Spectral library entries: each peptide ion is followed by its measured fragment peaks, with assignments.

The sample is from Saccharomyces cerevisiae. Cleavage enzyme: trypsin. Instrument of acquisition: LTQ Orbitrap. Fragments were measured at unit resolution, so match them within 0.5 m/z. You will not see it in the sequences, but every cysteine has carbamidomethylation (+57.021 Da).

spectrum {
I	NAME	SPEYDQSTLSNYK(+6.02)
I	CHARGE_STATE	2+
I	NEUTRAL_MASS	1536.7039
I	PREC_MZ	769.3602
1061.6 | 100 <y9>
1224.6 | 77 <y10>
511.3 | 71
818.4 | 67 <y7>
751.4 | 50
946.6 | 48 <y8>
725.9 | 43 <y12^2+>
592.3 | 37 <b5>
731.6 | 29 <y6>
929.6 | 21 <y8-NH3>
630.6 | 20 <y5>
1027.5 | 20
720.4 | 19 <b6>
759.7 | 19
760.6 | 17
702.4 | 17 <b6-H2O>
314.3 | 16 <b3>
746.7 | 15
1060.6 | 15
1223.8 | 14
424.3 | 14
1009.5 | 14
991.4 | 13
390.1 | 13
1353.8 | 13 <y11>
731.0 | 13
752.2 | 12
449.3 | 12 <a4>
505.1 | 12
477.3 | 11 <b4>
743.0 | 11
750.3 | 11
912.5 | 10
600.6 | 10
310.3 | 10
807.3 | 9 <b7>
296.2 | 9 <b3-H2O>
459.1 | 9 <b4-H2O>
928.7 | 8 <y8-H2O>
1078.5 | 8
654.2 | 8
1353.2 | 8
629.9 | 8
908.4 | 8 <b8>
407.3 | 7
696.5 | 7
494.4 | 7
654.9 | 7
659.3 | 7
601.5 | 7
1210.6 | 7
872.2 | 7
493.6 | 7
911.3 | 7
738.3 | 6
668.6 | 6 <y11-H2O^2+>
890.5 | 6 <b8-H2O>
1228.7 | 6
717.3 | 6
1044.6 | 6 <y9-NH3>
945.5 | 6
1043.6 | 6 <y9-H2O>
789.3 | 5 <b7-H2O>
782.6 | 5
}
Estimated confidence: 99%

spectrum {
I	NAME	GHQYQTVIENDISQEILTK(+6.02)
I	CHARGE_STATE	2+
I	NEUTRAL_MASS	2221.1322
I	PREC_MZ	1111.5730
1408.8 | 100 <y12>
1094.0 | 70
1295.6 | 69 <y11>
1094.8 | 52
927.4 | 47 <b8>
814.4 | 41 <b7>
1166.7 | 41 <y10>
1296.6 | 40 <y11 13C>
1609.0 | 37 <y14>
1409.9 | 37 <y12 13C>
1507.9 | 28 <y13>
1855.9 | 28 <b16>
796.5 | 28
937.6 | 27 <y8>
1398.8 | 26 <b12>
1056.6 | 26 <b9>
824.6 | 25 <y7>
1739.7 | 24
909.6 | 18 <b8-H2O>
1038.8 | 18
1856.9 | 18 <b16 13C>
1899.9 | 17
928.5 | 17 <b8 13C>
797.5 | 15
1085.4 | 15
1609.9 | 15 <y14 13C>
1285.5 | 15 <b11>
1900.9 | 13
1029.6 | 13
1508.9 | 12 <y13 13C>
815.6 | 12 <b7 13C>
1399.8 | 12 <b12 13C>
1167.7 | 12 <y10 13C>
486.3 | 12 <b4>
1052.4 | 11
1719.6 | 11
1975.0 | 10
1742.8 | 10 <b15>
1976.0 | 10
910.6 | 10 <b8-H2O 13C>
715.4 | 10 <b6>
1286.6 | 9 <b11 13C>
1057.6 | 9 <b9 13C>
480.4 | 9 <y4>
614.4 | 9 <b5>
1014.8 | 9 <y17^2+>
1277.8 | 9 <y11-H2O>
1006.1 | 8
1170.6 | 8 <b10>
1391.8 | 8 <y12-NH3>
1005.4 | 8
1278.7 | 8
1736.8 | 8 <y15>
1407.7 | 7
870.7 | 7
825.5 | 7 <y7 13C>
1021.4 | 7
585.4 | 7
1743.9 | 6 <b15 13C>
1608.2 | 6
997.5 | 6
609.5 | 6 <y5>
779.4 | 6
1090.0 | 6
}
Estimated confidence: 99%

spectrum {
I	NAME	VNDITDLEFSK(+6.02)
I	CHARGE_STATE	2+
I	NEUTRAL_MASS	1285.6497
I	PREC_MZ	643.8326
845.6 | 100 <y7>
1073.6 | 59 <y9>
626.3 | 51
634.8 | 43 <p-H2O^2+>
845.0 | 31
958.6 | 26 <y8>
744.5 | 24 <y6>
329.3 | 22 <b3>
442.3 | 19 <b4>
625.2 | 18
510.3 | 17
381.4 | 16
414.3 | 14 <a4 or y7-H2O^2+>
906.4 | 13
594.7 | 13 <y10^2+>
631.5 | 13
397.4 | 12
1072.9 | 11
600.4 | 10
633.7 | 10
1053.5 | 10
629.5 | 10 <y5>
593.5 | 8
777.4 | 8
425.2 | 8 <b4-NH3>
890.9 | 7
313.3 | 7
681.2 | 6
612.1 | 6
721.1 | 6
214.2 | 6 <b2>
621.5 | 6
585.7 | 6
605.3 | 5
613.0 | 5
632.3 | 5
396.7 | 5
537.4 | 5 <y9^2+>
548.2 | 5
343.2 | 5
599.5 | 4
543.5 | 4 <b5>
311.2 | 4 <b3-H2O>
737.6 | 4
571.3 | 4
889.5 | 4
760.5 | 4
234.2 | 4
827.6 | 4
704.5 | 4
588.6 | 4
635.6 | 4
691.7 | 4
525.2 | 4
630.6 | 4 <y5 13C>
888.7 | 4
1187.7 | 4 <y10>
598.6 | 4
428.2 | 4
743.8 | 4
877.5 | 4
843.7 | 4
809.2 | 4
622.5 | 3
}
Estimated confidence: 99%